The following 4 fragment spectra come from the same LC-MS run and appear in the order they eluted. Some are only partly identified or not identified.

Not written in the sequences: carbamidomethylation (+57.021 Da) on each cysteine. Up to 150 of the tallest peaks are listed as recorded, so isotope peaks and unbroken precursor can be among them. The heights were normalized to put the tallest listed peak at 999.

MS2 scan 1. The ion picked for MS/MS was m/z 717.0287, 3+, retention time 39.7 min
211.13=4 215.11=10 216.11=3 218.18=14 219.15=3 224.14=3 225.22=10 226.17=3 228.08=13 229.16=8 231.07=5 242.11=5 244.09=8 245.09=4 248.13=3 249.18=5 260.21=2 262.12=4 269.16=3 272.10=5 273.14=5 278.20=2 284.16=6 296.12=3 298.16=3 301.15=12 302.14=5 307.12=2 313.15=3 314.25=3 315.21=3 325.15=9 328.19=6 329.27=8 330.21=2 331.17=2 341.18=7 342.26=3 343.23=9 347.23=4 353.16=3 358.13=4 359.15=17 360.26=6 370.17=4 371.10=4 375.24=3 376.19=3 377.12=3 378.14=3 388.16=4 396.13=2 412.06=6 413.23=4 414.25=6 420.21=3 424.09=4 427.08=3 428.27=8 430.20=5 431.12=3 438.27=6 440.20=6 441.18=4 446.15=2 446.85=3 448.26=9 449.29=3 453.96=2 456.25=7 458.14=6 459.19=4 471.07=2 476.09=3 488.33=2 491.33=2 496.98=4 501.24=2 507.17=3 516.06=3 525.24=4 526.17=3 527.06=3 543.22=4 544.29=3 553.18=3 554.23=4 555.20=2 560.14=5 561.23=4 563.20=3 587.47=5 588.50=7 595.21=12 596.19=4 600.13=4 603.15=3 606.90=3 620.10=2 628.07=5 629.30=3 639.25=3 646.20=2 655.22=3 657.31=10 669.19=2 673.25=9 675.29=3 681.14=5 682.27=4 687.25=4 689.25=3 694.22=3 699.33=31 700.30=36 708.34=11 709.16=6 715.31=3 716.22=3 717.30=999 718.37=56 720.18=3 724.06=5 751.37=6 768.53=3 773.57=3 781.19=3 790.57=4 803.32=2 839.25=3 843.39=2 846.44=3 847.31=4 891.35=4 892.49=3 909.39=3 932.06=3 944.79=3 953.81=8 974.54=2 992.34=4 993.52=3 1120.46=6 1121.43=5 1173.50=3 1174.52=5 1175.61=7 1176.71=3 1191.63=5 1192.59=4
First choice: SGVDVIYHSAGAT(-h2o)GTGVFTEAK
Match probability: 70%
Competing matches: SGVDVIYHSAGATGT(-h2o)GVFTEAK, 15%
From protein: ABC transporter guanosine-binding protein NupN (nupN, O05252); Location: 222-243; Organism: Bacillus subtilis
Peak identities (top candidate): 218.18 [y2], 244.09 [b3], 298.16 [y5^2], 341.18 [b4-H2O], 347.23 [y3], 359.15 [b4], 360.26 [b4+i], 440.20 [b5-H2O], 448.26 [y4], 449.29 [y4+i], 458.14 [b5], 595.21 [y5], 596.19 [y5+i], 700.30 [b15^2], 708.34 [y15^2], 751.37 [y7], 846.44 [y17^2], 909.39 [y9], 974.54 [y10-H2O], 1120.46 [y12], 1191.63 [y13], 1192.59 [y13+i]

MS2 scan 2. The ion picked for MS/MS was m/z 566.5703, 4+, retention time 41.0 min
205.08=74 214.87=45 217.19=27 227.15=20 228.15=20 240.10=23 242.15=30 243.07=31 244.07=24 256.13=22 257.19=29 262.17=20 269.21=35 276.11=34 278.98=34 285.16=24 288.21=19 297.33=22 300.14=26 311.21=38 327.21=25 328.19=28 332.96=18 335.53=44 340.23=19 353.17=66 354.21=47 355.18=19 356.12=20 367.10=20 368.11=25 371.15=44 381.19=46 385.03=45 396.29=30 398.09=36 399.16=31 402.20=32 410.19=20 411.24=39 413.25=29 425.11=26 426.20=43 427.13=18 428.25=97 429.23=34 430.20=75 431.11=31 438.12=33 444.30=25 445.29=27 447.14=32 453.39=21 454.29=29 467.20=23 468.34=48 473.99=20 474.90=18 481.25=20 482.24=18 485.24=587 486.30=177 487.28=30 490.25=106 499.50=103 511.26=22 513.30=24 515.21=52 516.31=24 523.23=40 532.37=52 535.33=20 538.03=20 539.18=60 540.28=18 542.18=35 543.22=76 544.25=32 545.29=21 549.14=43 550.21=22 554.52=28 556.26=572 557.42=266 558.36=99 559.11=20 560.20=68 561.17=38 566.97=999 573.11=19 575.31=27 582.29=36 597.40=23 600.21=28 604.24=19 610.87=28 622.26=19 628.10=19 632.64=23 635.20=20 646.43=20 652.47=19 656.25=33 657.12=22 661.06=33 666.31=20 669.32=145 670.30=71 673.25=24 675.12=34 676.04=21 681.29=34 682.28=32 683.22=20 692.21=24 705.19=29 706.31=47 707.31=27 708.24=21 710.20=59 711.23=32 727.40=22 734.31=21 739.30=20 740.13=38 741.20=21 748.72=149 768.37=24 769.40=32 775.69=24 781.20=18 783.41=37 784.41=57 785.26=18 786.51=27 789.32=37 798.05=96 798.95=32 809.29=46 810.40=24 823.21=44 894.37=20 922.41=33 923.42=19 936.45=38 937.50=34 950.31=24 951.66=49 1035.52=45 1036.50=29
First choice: not identified

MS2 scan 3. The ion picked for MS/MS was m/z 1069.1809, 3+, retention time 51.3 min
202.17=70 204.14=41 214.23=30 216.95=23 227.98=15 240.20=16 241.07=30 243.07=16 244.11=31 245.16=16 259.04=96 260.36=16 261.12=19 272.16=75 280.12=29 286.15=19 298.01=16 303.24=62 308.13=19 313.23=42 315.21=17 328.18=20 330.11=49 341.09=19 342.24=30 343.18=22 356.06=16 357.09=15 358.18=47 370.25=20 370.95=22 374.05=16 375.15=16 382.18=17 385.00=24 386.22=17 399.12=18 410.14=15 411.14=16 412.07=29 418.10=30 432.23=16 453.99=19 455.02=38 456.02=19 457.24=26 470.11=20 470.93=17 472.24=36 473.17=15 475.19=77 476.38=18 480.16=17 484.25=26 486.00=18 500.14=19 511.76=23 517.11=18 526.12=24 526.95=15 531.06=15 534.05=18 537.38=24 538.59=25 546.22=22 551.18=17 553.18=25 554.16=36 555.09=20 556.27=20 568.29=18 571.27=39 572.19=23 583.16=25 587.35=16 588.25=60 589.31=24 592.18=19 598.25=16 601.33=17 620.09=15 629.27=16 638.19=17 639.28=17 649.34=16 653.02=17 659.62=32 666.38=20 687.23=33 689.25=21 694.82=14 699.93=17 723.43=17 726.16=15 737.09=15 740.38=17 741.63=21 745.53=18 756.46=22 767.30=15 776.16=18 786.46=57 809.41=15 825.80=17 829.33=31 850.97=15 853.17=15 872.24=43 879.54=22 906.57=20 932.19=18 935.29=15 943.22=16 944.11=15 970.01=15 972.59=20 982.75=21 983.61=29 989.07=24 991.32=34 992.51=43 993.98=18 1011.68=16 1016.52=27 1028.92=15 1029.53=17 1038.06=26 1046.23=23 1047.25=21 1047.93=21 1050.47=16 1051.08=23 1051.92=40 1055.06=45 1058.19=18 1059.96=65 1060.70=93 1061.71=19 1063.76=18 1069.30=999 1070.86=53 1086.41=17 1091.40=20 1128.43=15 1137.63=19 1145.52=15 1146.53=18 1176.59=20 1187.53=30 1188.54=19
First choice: NSGVNVVVEGIGDHGCEYMTGGSVVVLGDVGK picked at isotope +1
Match probability: 98%
Molecular formula: C135H218N38O48S2; Intensity explained: 19%; From protein: Glutamate synthase [NADPH] large chain (gltA, P39812); Location: 1361-1392; Organism: Bacillus subtilis
Peak identities: 202.17 [b2], 204.14 [y2], 241.07 [b3-H2O], 259.04 [b3], 303.24 [y3], 341.09 [b4-NH3], 358.18 [b4], 418.10 [y4], 457.24 [y5-H2O], 472.24 [b5], 473.17 [b5+i], 475.19 [y5], 476.38 [y5+i], 571.27 [b6], 588.25 [y6], 589.31 [y6+i], 786.46 [y8], 972.59 [y10], 1029.53 [y11], 1059.96 [b20^2], 1187.53 [y13], 1188.54 [y13+i]

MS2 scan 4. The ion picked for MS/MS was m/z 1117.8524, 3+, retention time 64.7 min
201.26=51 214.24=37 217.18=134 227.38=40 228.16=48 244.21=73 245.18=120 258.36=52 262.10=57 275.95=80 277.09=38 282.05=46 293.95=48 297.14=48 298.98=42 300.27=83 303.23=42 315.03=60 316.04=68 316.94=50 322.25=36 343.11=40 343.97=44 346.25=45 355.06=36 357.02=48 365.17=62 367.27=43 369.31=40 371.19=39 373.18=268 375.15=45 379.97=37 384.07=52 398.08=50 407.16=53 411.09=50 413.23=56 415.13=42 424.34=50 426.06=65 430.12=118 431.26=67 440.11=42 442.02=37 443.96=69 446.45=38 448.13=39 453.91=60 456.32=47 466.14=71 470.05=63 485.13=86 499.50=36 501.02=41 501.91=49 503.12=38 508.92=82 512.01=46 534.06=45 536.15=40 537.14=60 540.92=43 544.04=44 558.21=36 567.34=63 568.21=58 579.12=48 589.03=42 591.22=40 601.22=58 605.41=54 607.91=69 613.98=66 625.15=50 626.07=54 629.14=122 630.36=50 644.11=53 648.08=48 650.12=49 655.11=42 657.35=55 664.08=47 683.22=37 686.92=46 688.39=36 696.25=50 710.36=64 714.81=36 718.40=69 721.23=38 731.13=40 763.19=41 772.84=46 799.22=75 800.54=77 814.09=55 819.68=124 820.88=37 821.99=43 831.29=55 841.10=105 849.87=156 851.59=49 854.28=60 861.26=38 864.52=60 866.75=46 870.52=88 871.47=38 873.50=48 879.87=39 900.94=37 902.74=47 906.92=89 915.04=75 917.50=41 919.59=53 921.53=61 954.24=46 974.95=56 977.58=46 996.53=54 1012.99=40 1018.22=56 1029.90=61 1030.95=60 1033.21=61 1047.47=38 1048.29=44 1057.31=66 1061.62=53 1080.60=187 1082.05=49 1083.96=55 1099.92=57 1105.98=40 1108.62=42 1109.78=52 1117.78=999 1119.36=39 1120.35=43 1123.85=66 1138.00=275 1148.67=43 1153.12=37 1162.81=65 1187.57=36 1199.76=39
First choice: FQENGENEVYQDAEPFQGMGPLAGIYTAFK picked at isotope +1
Match probability: 55%
Competing matches: FQEN(deam)GENEVYQDAEPFQGMGPLAGIYTAFK, 10%
Peak identities (top candidate): 365.17 [y3], 466.14 [y4], 629.14 [y5], 849.87 [y16^2], 870.52 [y8], 871.47 [y8+i], 1047.47 [b9], 1080.60 [y10]

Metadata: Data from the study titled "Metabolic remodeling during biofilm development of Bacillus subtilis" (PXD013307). The sample derives from Bacillus subtilis subsp. subtilis NCIB 3610 = ATCC 6051 = DSM 10. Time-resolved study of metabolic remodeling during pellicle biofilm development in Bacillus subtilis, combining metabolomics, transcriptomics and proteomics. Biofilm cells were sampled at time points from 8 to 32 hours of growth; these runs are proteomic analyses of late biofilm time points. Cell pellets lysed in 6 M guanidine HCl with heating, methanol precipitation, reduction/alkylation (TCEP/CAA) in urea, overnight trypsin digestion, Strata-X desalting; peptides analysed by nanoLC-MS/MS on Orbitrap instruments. Recorded for this sample: strain: NCIB 3610; material: pellicle biofilm cells; time: 32 h. Protease: trypsin. Peptide fragmentation: HCD. Expect fragment mass errors of up to 0.5 m/z.